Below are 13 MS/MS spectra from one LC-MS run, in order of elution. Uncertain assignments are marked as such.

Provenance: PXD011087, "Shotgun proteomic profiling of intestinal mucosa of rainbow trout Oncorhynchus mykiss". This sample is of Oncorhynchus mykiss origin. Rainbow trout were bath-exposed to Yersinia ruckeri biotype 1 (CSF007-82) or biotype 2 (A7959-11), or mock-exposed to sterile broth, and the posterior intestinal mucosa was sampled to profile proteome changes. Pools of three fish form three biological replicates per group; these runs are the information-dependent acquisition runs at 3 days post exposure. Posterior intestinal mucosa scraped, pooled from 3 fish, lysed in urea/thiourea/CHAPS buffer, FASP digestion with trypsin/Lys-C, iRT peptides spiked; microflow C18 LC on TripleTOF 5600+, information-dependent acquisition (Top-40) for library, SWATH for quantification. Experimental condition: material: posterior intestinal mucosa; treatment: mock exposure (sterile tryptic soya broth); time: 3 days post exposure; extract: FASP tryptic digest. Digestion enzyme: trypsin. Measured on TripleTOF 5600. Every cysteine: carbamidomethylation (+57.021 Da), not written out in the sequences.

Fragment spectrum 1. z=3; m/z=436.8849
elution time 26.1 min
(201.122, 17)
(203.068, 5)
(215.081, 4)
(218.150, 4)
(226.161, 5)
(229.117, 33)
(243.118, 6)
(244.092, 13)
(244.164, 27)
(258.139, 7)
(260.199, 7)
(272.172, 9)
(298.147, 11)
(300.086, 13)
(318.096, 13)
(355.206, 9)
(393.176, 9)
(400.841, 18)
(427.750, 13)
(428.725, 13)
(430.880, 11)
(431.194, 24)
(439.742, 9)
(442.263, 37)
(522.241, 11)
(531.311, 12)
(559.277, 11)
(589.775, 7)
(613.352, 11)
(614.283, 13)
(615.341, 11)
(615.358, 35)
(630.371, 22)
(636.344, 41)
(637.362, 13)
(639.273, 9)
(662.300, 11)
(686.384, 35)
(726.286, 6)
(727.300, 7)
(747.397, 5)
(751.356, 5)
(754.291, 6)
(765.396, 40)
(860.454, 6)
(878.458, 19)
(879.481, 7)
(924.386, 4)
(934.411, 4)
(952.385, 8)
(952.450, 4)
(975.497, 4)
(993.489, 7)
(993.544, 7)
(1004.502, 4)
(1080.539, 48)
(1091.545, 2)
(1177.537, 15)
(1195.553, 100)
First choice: LDSDLEGHPTPK
Conf.: uncertain
Alternatives: IDSDLEGHPTPK (uncertain)
Neutral mass: 1307.633 Da
Peak assignments under the best match:
- y2, 244.164
- y4, 442.263
- y6, 636.344
- y7, 765.396
- y8, 878.458
- y8++, 439.742
- y9, 993.489
- y10, 1080.539
- y11, 1195.553
- b2, 229.117
- y8-H2O, 860.454
- y9-H2O, 975.497
- y11-H2O, 1177.537
- y11-NH3++, 589.775
- a2, 201.122
- parent-H2O+++, 430.880

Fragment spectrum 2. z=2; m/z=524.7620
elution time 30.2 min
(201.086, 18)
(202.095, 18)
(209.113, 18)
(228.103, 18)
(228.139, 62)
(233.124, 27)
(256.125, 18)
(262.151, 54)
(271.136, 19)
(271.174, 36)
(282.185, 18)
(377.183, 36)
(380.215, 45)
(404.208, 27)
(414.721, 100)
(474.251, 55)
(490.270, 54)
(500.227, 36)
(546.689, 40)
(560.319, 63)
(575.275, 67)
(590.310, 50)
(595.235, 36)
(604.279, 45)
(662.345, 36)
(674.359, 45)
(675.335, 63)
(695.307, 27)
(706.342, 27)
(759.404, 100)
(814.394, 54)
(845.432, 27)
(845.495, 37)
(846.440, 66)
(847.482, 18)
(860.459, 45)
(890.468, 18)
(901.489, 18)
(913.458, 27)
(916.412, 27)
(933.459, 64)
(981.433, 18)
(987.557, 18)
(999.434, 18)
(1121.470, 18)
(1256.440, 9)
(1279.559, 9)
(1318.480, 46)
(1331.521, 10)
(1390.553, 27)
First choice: unidentified
Neutral mass: 1047.509 Da

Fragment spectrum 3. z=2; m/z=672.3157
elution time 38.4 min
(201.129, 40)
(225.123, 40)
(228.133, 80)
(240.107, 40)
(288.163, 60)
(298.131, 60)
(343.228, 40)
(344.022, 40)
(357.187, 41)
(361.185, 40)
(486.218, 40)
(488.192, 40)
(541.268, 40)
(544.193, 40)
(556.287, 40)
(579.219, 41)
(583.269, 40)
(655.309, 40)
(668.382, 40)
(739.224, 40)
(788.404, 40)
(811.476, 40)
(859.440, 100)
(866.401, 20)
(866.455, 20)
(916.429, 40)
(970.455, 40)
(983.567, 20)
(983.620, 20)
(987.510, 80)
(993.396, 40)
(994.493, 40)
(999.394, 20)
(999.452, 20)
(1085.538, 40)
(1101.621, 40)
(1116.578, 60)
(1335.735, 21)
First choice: unassigned
Neutral mass: 1342.617 Da

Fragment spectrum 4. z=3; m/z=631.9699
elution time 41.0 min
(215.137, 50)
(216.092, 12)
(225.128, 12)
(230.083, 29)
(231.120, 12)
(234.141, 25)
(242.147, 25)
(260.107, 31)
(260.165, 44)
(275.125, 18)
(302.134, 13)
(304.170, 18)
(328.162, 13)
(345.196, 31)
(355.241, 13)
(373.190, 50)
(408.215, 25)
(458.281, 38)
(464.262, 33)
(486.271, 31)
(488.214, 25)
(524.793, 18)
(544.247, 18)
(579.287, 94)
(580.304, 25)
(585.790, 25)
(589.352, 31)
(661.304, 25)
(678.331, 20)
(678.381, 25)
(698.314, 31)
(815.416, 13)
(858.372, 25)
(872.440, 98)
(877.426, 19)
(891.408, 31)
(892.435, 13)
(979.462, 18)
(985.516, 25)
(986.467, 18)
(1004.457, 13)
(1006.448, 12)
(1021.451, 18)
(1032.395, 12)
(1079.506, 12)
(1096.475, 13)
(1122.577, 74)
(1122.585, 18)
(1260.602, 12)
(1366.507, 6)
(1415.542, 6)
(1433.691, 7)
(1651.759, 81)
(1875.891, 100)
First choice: ELDNYHHLGHVDAAFR
Conf.: probable
Molecular formula: C84H120N26O25 | Monoisotopic mass: 1892.8918 Da | Precursor mass error: -2.1 ppm | Neutral mass: 1892.888 Da
Peak assignments:
- y4, 464.262
- y5, 579.287
- y7, 815.416
- y7++, 408.215
- y8, 872.440
- y9, 985.516
- y10, 1122.577
- y14, 1651.759
- b9, 1079.506
- b2-H2O, 225.128
- b8-H2O, 1004.457
- a2, 215.137

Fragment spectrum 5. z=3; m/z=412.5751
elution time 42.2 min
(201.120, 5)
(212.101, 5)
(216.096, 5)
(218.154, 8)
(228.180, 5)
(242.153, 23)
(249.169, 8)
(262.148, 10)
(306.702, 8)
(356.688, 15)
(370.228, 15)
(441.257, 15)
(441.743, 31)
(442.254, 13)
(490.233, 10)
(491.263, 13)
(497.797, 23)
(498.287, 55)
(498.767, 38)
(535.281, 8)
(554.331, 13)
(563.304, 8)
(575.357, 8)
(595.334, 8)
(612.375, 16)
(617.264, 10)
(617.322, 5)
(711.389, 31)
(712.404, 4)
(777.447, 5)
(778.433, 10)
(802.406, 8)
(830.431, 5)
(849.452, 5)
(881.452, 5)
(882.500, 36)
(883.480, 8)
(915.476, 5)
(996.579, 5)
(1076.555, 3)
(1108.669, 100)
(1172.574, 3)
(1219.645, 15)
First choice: GAILGIHNEIAK
Conf.: probable
Molecular formula: C55H94N16O16 | Monoisotopic mass: 1234.7034 Da | Precursor mass error: +0.1 ppm | Neutral mass: 1234.703 Da
Peak assignments:
- y2, 218.154
- y6, 711.389
- y8++, 441.257
- y9++, 497.797
- y10++, 554.331
- b3, 242.153

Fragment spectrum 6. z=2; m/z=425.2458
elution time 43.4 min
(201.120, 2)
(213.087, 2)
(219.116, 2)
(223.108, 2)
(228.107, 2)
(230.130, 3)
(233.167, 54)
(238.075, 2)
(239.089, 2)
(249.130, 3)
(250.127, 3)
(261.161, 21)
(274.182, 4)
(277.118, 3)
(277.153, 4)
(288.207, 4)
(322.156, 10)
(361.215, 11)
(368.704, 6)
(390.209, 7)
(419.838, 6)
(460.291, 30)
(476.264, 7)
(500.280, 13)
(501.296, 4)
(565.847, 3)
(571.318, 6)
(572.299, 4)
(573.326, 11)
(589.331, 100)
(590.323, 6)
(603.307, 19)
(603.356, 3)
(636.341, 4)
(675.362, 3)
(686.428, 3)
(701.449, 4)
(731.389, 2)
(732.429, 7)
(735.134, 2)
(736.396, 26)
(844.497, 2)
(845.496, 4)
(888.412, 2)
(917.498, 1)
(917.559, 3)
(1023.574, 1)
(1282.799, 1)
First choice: LFEVVSR
Conf.: probable
Molecular formula: C39H64N10O11 | Monoisotopic mass: 848.4756 Da | Precursor mass error: +1.7 ppm | Neutral mass: 848.477 Da
Peak assignments:
- y3, 361.215
- y4, 460.291
- y5, 589.331
- y6, 736.396
- y6++, 368.704
- b2, 261.161
- b3, 390.209
- b6, 675.362
- y5-H2O, 571.318
- y5-NH3, 572.299
- a2, 233.167
- FE internal, 277.118

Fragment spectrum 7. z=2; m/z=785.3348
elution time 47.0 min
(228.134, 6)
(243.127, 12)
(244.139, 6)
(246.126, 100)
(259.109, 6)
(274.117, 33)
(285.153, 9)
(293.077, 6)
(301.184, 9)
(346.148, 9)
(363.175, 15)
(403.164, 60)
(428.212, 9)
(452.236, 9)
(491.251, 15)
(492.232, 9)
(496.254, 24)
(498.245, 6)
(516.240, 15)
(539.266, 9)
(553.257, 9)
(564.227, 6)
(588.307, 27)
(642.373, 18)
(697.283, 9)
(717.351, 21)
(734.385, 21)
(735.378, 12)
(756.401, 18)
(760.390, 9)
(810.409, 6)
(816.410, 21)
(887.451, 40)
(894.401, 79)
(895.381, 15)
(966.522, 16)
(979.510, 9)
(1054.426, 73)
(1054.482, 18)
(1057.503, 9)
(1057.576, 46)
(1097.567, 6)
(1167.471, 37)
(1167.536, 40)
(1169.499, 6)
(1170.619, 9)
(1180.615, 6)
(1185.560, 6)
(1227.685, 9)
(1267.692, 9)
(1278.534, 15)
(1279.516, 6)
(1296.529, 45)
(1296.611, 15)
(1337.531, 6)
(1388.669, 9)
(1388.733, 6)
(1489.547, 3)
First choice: CIELCCGSVQGMR
Conf.: probable
Molecular formula: C60H104N20O21S4 | Monoisotopic mass: 1568.6568 Da | Precursor mass error: -1.1 ppm | Neutral mass: 1568.655 Da
Peak assignments:
- y3, 363.175
- y11, 1296.529
- b2, 274.117
- b3, 403.164
- b4, 516.240
- y3-NH3, 346.148
- y11-H2O, 1278.534
- y11-NH3, 1279.516
- a2, 246.126
- VQG internal, 285.153

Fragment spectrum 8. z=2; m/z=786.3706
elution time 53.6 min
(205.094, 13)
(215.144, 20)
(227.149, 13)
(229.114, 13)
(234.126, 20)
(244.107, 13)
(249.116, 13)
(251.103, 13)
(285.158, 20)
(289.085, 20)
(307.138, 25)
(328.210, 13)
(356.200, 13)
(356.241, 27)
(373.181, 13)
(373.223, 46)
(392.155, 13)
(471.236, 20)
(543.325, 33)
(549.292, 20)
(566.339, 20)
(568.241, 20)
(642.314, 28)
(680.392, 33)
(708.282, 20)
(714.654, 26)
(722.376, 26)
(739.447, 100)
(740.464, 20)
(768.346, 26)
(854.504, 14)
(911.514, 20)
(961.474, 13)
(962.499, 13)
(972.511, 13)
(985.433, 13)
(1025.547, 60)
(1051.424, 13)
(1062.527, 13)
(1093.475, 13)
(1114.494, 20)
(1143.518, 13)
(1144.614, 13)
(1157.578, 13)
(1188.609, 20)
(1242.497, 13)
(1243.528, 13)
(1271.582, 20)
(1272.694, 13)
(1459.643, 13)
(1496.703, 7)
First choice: GYYYNGDPVGLPTR
Conf.: probable
Molecular formula: C72H102N18O22 | Monoisotopic mass: 1570.7416 Da | Precursor mass error: -9.5 ppm | Neutral mass: 1570.727 Da
Peak assignments:
- y3, 373.223
- y5, 543.325
- y7, 739.447
- y9, 911.514
- y10, 1025.547
- y11, 1188.609
- y3-NH3, 356.200
- y13-H2O, 1496.703

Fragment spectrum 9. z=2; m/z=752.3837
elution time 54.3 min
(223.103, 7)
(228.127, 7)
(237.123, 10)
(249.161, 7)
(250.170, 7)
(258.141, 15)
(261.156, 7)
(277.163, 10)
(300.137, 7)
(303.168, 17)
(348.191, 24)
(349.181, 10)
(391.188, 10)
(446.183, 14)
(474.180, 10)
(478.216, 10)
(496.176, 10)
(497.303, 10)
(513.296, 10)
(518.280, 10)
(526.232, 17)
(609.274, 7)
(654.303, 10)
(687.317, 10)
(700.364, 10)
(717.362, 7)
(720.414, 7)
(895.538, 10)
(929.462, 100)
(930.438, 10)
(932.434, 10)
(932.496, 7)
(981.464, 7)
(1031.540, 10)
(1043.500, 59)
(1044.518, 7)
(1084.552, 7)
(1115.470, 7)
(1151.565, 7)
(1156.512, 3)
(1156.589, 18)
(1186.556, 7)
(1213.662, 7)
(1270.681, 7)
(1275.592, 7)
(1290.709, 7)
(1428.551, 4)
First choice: LAYINPDQALEEK
Conf.: probable
Molecular formula: C67H106N16O23 | Monoisotopic mass: 1502.7617 Da | Precursor mass error: -5.9 ppm | Neutral mass: 1502.753 Da
Peak assignments:
- y4, 518.280
- y8, 929.462
- y9, 1043.500
- y10, 1156.589
- b3, 348.191
- y2-H2O, 258.141

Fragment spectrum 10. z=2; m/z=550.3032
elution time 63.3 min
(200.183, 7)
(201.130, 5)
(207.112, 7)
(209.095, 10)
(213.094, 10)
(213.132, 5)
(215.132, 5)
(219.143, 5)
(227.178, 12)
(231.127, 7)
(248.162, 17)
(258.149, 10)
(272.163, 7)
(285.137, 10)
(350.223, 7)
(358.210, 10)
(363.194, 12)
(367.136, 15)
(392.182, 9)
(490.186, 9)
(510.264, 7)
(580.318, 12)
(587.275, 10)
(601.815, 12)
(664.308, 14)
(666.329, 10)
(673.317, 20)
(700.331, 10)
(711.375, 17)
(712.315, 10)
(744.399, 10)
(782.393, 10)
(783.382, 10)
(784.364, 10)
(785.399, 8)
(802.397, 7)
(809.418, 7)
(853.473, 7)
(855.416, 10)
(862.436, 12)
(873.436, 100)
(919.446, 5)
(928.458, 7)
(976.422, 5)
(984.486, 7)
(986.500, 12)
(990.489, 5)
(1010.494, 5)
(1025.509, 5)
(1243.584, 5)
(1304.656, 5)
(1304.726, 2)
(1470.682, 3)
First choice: LISLYFDTK
Conf.: secure
Molecular formula: C53H82N10O15 | Monoisotopic mass: 1098.5961 Da | Precursor mass error: -3.9 ppm | Neutral mass: 1098.592 Da
Peak assignments:
- y2, 248.162
- y3, 363.194
- y4, 510.264
- y5, 673.317
- y7, 873.436
- y8, 986.500
- b2, 227.178
- y7-H2O, 855.416

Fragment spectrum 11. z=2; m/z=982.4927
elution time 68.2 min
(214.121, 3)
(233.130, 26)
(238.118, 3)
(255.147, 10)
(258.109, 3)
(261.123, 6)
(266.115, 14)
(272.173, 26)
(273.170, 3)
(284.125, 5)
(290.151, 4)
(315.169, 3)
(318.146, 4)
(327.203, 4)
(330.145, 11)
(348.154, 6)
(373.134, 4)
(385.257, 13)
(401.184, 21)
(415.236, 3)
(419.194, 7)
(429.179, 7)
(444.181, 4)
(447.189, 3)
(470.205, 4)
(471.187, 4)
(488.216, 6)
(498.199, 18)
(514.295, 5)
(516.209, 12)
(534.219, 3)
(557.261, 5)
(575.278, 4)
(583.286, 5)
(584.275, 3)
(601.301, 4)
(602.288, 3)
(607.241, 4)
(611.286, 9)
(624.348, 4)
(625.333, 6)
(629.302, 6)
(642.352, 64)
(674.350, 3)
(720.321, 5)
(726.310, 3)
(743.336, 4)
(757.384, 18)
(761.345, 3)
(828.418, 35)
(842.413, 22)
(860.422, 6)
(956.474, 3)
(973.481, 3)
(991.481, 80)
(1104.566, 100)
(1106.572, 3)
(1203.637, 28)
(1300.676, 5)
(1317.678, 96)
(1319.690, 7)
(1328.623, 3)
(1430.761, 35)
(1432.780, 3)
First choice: EGPYSINVLYADQEIPR
Conf.: secure
Molecular formula: C88H134N22O29 | Monoisotopic mass: 1962.9687 Da | Precursor mass error: +1.1 ppm | Neutral mass: 1962.971 Da
Peak assignments:
- y2, 272.173
- y3, 385.257
- y4, 514.295
- y5, 642.352
- y6, 757.384
- y7, 828.418
- y8, 991.481
- y9, 1104.566
- y10, 1203.637
- y11, 1317.678
- y12, 1430.761
- b3, 284.125
- b4, 447.189
- b5, 534.219
- b7, 761.345
- b8, 860.422
- b9, 973.481
- y2-NH3, 255.147
- y5-H2O, 624.348
- y5-NH3, 625.333
- y11-NH3, 1300.676
- b3-H2O, 266.115
- b4-H2O, 429.179
- b5-H2O, 516.209
- b6-H2O, 629.302
- b7-H2O, 743.336
- b8-H2O, 842.413
- b9-NH3, 956.474
- a4, 419.194
- NV internal, 214.121
- PY-CO internal, 233.130
- QE internal, 258.109
- PY internal, 261.123
- GPY internal, 318.146
- INV internal, 327.203
- PYS-H2O internal, 330.145
- PYS internal, 348.154
- DQE internal, 373.134
- PYSIN internal, 575.278
- PYSINV internal, 674.350

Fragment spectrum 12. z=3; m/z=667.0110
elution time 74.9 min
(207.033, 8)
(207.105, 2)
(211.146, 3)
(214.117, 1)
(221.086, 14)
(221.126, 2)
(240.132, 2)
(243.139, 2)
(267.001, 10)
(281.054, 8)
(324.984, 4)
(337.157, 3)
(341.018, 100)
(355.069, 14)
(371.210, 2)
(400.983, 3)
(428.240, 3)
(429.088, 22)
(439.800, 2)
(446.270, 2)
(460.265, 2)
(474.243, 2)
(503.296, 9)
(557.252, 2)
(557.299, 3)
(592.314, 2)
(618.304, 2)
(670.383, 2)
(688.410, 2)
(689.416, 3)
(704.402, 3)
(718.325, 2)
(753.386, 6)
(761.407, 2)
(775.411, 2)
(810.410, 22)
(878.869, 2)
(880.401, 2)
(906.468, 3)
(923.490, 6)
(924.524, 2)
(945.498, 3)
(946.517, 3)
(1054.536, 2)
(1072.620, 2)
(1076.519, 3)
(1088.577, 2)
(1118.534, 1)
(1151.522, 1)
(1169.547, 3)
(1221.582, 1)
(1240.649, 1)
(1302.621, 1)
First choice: FTGGVIIAADMLGSYGSLAR
Conf.: probable
Molecular formula: C89H143N23O27S | Monoisotopic mass: 1998.0244 Da | Precursor mass error: -6.6 ppm | Neutral mass: 1998.011 Da
Peak assignments:
- y4, 446.270
- y5, 503.296
- y7, 753.386
- y8, 810.410
- y9, 923.490
- y10, 1054.536
- y11, 1169.547
- b7, 688.410
- b10, 945.498
- y9-NH3, 906.468
- b6-H2O, 557.299
- b7-H2O, 670.383
- a2, 221.126
- GGV internal, 214.117

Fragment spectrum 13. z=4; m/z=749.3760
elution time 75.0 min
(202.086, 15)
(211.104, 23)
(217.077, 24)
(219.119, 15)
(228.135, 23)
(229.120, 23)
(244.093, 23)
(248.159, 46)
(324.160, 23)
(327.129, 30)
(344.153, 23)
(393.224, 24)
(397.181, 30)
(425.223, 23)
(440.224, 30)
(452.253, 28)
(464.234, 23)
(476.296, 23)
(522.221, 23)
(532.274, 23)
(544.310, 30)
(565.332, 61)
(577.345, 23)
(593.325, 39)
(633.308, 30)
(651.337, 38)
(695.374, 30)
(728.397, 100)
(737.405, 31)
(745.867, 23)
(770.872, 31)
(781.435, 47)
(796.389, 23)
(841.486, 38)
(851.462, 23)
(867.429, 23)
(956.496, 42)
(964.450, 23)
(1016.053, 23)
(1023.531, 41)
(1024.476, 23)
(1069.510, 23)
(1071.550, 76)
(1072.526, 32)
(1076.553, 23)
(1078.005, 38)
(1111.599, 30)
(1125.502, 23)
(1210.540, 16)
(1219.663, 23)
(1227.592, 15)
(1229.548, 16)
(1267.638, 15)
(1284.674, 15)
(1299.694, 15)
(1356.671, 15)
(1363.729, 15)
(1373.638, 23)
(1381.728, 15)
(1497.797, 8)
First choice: KHGITIMNQIDECVGNLDDLYGFLTK
Conf.: probable
Molecular formula: C131H208N34O42S2 | Monoisotopic mass: 2993.4627 Da | Precursor mass error: +4.1 ppm | Neutral mass: 2993.475 Da
Peak assignments:
- y2, 248.159
- y5, 565.332
- y6, 728.397
- y7, 841.486
- y8, 956.496
- y9, 1071.550
- b7, 781.435
- b9, 1023.531
- b13++, 770.872
- y24-NH3++, 1356.671